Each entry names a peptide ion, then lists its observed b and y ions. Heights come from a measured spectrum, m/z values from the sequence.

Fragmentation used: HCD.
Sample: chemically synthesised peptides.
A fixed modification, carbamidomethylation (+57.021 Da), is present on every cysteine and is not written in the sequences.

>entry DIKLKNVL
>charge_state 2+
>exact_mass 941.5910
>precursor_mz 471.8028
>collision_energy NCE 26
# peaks
- 132.102 (22) (y1),
- 229.118 (32) (b2),
- 231.170 (15) (y2),
- 299.700 (1) (b5^2+),
- 345.213 (5) (y3),
- 356.721 (10) (b6^2+),
- 357.213 (8) (b3),
- 357.747 (81) (y6^2+),
- 406.255 (54) (b7^2+),
- 414.289 (100) (y7^2+),
- 470.297 (14) (b4),
- 473.308 (14) (y4),
- 586.392 (28) (y5),
- 598.392 (8) (b5),
- 712.435 (8) (b6),
- 714.487 (42) (y6),
- 811.504 (8) (b7)
$$$$

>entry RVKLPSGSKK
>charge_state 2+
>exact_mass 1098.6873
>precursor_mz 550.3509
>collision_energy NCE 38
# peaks
- 147.113 (100) (y1),
- 275.208 (28) (y2),
- 477.298 (33) (b9^2+),
- 497.356 (16) (b4),
- 603.346 (16) (y6),
- 738.462 (13) (b7),
- 825.494 (14) (b8),
- 953.589 (14) (b9)
$$$$

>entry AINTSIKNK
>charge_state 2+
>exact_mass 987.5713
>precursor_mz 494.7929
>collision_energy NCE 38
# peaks
- 147.113 (100) (y1),
- 185.128 (31) (b2),
- 261.156 (27) (y2),
- 389.251 (15) (y3),
- 502.335 (7) (y4),
- 589.367 (16) (y5),
- 690.414 (16) (y6),
- 804.457 (11) (y7)
$$$$

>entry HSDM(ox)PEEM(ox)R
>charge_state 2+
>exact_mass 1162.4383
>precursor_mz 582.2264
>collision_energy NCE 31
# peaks
- 175.119 (11) (y1),
- 225.098 (100) (b2),
- 322.154 (30) (y2),
- 339.150 (1) (y5^2+),
- 340.125 (36) (b3),
- 412.667 (2) (y6^2+),
- 451.197 (9) (y3),
- 487.161 (22) (b4),
- 513.697 (2) (y8^2+),
- 580.240 (2) (y4),
- 677.292 (44) (y5),
- 713.256 (9) (b6),
- 824.328 (23) (y6),
- 842.299 (20) (b7),
- 939.355 (36) (y7),
- 989.334 (2) (b8),
- 1026.387 (47) (y8)
$$$$

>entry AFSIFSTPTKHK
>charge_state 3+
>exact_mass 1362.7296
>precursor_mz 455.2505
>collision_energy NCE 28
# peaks
- 147.113 (11) (y1),
- 219.113 (34) (b2),
- 284.172 (8) (y2),
- 305.687 (6) (y5^2+),
- 306.145 (6) (b3),
- 356.211 (4) (y6^2+),
- 399.727 (5) (y7^2+),
- 473.261 (58) (y8^2+),
- 513.314 (2) (y4),
- 529.803 (17) (y9^2+),
- 573.319 (100) (y10^2+),
- 609.319 (1) (b11^2+),
- 610.367 (33) (y5),
- 646.854 (18) (y11^2+),
- 711.415 (10) (y6),
- 798.447 (26) (y7),
- 945.515 (31) (y8)
$$$$

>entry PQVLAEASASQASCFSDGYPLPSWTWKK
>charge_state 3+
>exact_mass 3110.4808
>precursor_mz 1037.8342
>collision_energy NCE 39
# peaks
- 147.113 (4) (y1),
- 226.119 (100) (b2),
- 275.208 (11) (y2),
- 325.187 (56) (b3),
- 438.271 (15) (b4),
- 461.287 (13) (y3),
- 466.753 (3) (y7^2+),
- 509.308 (8) (b5),
- 562.335 (15) (y4),
- 638.351 (11) (b6),
- 709.388 (9) (b7),
- 748.414 (7) (y5),
- 796.420 (5) (b8),
- 835.446 (4) (y6),
- 867.457 (5) (b9),
- 932.499 (46) (y7),
- 1045.583 (4) (y8),
- 1142.636 (22) (y9),
- 1153.585 (5) (b12),
- 1362.720 (5) (y11)
$$$$

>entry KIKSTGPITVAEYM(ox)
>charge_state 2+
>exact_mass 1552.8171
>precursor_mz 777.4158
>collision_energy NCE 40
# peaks
- 166.053 (100) (y1),
- 242.186 (6) (b2),
- 329.117 (53) (y2),
- 356.721 (2) (b7^2+),
- 370.281 (5) (b3),
- 413.263 (1) (b8^2+),
- 457.313 (1) (b4),
- 463.787 (2) (b9^2+),
- 513.321 (1) (b10^2+),
- 529.196 (1) (y4),
- 558.361 (3) (b5),
- 613.361 (1) (b12^2+),
- 615.382 (5) (b6),
- 712.435 (2) (b7),
- 825.519 (4) (b8),
- 926.567 (4) (b9),
- 1025.635 (2) (b10),
- 1096.672 (1) (b11),
- 1225.715 (1) (b12)
$$$$

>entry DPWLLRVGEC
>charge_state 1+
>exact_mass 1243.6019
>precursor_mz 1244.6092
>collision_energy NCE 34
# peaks
- 179.048 (1) (y1),
- 213.087 (1) (b2),
- 308.091 (1) (y2),
- 365.113 (1) (y3),
- 399.166 (7) (b3),
- 464.181 (1) (y4),
- 512.250 (5) (b4),
- 620.282 (2) (y5),
- 625.334 (2) (b5),
- 733.366 (1) (y6),
- 781.436 (2) (b6),
- 846.450 (1) (y7),
- 880.504 (1) (b7),
- 937.525 (1) (b8),
- 1032.530 (2) (y8),
- 1066.568 (3) (b9),
- 1129.582 (100) (y9)
$$$$

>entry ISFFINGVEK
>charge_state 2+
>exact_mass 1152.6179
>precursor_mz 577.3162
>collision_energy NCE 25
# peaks
- 147.113 (4) (y1),
- 201.123 (43) (b2),
- 276.155 (4) (y2),
- 348.192 (8) (b3),
- 375.224 (2) (y3),
- 403.724 (3) (y7^2+),
- 432.245 (8) (y4),
- 477.258 (45) (y8^2+),
- 495.260 (9) (b4),
- 520.774 (3) (y9^2+),
- 546.288 (28) (y5),
- 608.344 (1) (b5),
- 659.372 (61) (y6),
- 806.441 (76) (y7),
- 953.509 (100) (y8),
- 1040.541 (81) (y9)
$$$$

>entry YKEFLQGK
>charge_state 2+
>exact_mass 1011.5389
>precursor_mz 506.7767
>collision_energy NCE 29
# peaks
- 147.113 (11) (y1),
- 204.134 (17) (y2),
- 292.166 (21) (b2),
- 332.193 (13) (y3),
- 421.208 (10) (b3),
- 425.245 (36) (y7^2+),
- 445.277 (13) (y4),
- 568.277 (2) (b4),
- 592.345 (27) (y5),
- 681.361 (3) (b5),
- 721.388 (100) (y6),
- 809.419 (3) (b6),
- 849.483 (14) (y7)
$$$$

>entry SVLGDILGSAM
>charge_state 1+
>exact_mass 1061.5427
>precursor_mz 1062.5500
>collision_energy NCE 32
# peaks
- 187.108 (27) (b2),
- 221.095 (13) (y2),
- 300.192 (31) (b3),
- 472.240 (100) (b5),
- 478.233 (18) (y5),
- 585.324 (51) (b6),
- 698.408 (11) (b7)
$$$$

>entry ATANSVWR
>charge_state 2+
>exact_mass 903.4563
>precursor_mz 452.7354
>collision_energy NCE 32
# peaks
- 173.092 (34) (b2),
- 175.119 (15) (y1),
- 274.153 (1) (y4^2+),
- 331.174 (1) (y5^2+),
- 358.172 (2) (b4),
- 361.198 (24) (y2),
- 366.693 (1) (y6^2+),
- 460.267 (14) (y3),
- 547.299 (37) (y4),
- 661.342 (68) (y5),
- 732.379 (100) (y6),
- 833.426 (9) (y7)
$$$$